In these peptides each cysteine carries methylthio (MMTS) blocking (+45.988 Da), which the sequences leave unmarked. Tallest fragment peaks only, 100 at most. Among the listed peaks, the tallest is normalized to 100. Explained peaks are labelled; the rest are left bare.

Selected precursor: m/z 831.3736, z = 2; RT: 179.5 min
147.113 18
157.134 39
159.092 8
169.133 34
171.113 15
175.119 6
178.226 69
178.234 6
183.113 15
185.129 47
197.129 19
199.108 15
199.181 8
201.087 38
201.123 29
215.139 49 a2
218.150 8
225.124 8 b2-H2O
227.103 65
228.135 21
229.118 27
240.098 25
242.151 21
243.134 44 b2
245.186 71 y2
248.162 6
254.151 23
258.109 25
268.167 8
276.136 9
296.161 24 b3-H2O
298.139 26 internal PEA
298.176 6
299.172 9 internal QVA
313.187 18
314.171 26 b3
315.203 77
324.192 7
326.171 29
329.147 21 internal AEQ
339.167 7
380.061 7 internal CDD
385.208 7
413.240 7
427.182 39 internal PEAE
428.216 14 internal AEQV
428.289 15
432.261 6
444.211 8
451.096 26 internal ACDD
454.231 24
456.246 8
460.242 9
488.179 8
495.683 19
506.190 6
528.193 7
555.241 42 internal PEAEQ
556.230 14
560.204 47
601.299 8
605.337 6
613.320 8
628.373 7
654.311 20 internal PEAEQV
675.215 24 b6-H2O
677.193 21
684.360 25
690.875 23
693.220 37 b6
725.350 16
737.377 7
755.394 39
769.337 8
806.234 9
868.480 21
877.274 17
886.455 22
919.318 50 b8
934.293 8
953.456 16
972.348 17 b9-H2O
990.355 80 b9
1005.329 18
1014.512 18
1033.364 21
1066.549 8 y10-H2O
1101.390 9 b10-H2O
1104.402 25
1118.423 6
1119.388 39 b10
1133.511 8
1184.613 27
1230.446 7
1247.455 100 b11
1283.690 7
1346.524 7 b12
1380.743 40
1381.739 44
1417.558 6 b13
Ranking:
#1 ELACDDPEAEQVALL: secure
Mods: only the fixed ones
Calculated monoisotopic mass: 1660.7324 Da
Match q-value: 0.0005
Species: Mus musculus
Order not shown by the fragments: E1-L2, C4-D6, P7-E8

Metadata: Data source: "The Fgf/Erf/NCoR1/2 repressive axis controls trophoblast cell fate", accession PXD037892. Sampled organism(s): Mus musculus. Sample details: strain: TSGFP trophoblast stem cell line; material: trophoblast stem cells; genotype: Tbl1x-3xFlag overexpression; treatment: PD0325901; dose: 3 µM; extract: anti-FLAG co-immunoprecipitation of nuclear extract, on-bead digest; method: Orbitrap Fusion Lumos. Enzymatic digestion was performed using trypsin. MS2 fragmentation method: HCD.